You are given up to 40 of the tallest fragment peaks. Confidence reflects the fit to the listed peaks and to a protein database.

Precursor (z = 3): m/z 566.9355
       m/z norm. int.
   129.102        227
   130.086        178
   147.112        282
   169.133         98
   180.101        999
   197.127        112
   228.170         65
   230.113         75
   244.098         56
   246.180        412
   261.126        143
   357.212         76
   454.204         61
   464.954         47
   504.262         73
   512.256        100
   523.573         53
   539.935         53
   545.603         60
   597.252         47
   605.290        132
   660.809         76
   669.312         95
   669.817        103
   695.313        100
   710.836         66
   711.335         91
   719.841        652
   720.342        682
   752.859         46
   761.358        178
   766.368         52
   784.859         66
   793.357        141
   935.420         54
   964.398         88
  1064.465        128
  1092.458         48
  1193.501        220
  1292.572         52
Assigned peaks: 147.112 y1 +K, 246.180 y2 +V, 504.262 y4 +EE, 720.342 y6 +SE, 512.256 y8^2+ +RF, 605.290 y10^2+ +AD, 669.312 y11^2+ +Q, 719.841 y12^2+ +T, 793.357 y13^2+ +M(+15.99), 261.126 b2 +LM(+15.99), 129.102 y1-18, 130.086 y1-17, 228.170 y2-18, 357.212 y3-18, 660.809 y11-17^2+, 710.836 y12-18^2+, 761.358 y13-64^2+, 197.127 b2-64, 545.603 p-64^3+, 230.113 internal-TQ, 669.817 y11^2+ 13C, 711.335 y12-18^2+ 13C
Candidates:
1. LM(+15.99)TQADRFSEEEVK 99%
Mods: oxidation on M2 | Theoretical neutral mass: 1697.7931 Da | Intensity explained: 64% | Bond coverage: 9 of 13 | Species: Homo sapiens | Precursor neutral mass: 1697.785 Da | Residues the ladder does not order: A5-D6, R7-F8, S9-E10

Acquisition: The biological source of the sample is Homo sapiens. For digestion, trypsin was used. The peptide ions were fragmented by HCD.